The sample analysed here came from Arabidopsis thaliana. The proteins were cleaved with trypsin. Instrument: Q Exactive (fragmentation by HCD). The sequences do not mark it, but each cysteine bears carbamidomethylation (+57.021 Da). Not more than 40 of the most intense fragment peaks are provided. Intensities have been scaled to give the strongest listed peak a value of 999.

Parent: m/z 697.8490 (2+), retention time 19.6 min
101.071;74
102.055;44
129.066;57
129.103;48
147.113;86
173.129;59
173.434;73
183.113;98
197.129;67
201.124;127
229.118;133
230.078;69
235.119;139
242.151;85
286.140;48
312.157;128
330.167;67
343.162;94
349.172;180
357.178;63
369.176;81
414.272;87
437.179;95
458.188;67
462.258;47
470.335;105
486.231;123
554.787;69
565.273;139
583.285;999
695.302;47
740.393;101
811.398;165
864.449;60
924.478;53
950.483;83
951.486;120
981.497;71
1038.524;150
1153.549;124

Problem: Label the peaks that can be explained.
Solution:
mz,ion
147.11,y1 +K
349.17,y3 +SD
486.23,y4 +H
583.29,y5 +P
811.40,y7 +DI
924.48,y8 +L
981.50,y9 +G
1038.52,y10 +G
1153.55,y11 +D
129.07,b2 +GA
242.15,b3 +L
357.18,b4 +D
129.10,y1-H2O
565.27,y5-H2O
101.07,a2
201.12,LD-CO internal
229.12,LD internal
230.08,DGG internal
235.12,PH internal
286.14,LDG internal
343.16,LDGG internal
437.18,PHSD internal

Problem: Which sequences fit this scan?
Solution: GALDGGLDIPHSDK (99%)

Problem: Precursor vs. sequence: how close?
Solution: m/z (calc) = 697.8492; error = -0.2 ppm.

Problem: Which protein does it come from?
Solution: Large ribosomal subunit protein uL18z (RPL5A, Q8LBI1), residues 164 to 177; it is shared, with other genes numbering 5.

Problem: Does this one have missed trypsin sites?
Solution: Missed cleavages: none.